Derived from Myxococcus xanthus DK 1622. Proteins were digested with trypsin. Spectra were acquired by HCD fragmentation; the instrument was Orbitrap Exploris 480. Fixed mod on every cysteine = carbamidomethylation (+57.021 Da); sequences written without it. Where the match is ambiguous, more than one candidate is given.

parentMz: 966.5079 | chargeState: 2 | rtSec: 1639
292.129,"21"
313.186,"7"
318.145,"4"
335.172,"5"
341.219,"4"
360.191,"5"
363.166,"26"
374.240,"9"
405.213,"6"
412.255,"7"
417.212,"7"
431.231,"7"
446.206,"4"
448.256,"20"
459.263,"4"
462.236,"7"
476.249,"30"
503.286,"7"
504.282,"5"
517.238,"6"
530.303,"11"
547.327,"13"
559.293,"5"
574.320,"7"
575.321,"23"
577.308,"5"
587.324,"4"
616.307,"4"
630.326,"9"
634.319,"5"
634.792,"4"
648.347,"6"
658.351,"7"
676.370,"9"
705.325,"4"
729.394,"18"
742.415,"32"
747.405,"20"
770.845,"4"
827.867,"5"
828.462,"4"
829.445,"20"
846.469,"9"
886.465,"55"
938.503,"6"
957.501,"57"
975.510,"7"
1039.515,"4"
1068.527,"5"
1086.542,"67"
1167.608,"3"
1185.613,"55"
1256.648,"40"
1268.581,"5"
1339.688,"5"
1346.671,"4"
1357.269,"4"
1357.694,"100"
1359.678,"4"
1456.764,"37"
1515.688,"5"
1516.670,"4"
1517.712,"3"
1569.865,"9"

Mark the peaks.
374.240: y4; 503.286: y5; 574.320: y6; 742.415: y8; 829.445: y9; 886.465: y10; 957.501: y11; 1086.542: y12; 1185.613: y13; 1256.648: y14; 1357.694: y15; 1456.764: y16; 1569.865: y17; 292.129: b3; 363.166: b4; 476.249: b5; 575.321: b6; 676.370: b7; 747.405: b8; 846.469: b9; 975.510: b10; 1068.527: y12-18; 1167.608: y13-18; 1339.688: y15-18; 658.351: b7-18; 729.394: b8-18; 828.462: b9-18; 335.172: a4; 448.256: a5; 547.327: a6; 341.219: int GALV; 405.213: int YGAL

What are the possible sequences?
AYGALVTAVEAGSPAAEAGVK (prob. 0.99)

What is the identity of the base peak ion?
The annotation at m/z 1357.694 is y15, which stands for the last 15 residues (TAVEAGSPAAEAGVK), charge 1+.

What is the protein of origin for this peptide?
Peptidase, S1C (Protease Do) subfamily (MXAN_4433, Q1D419), residues 278 to 298.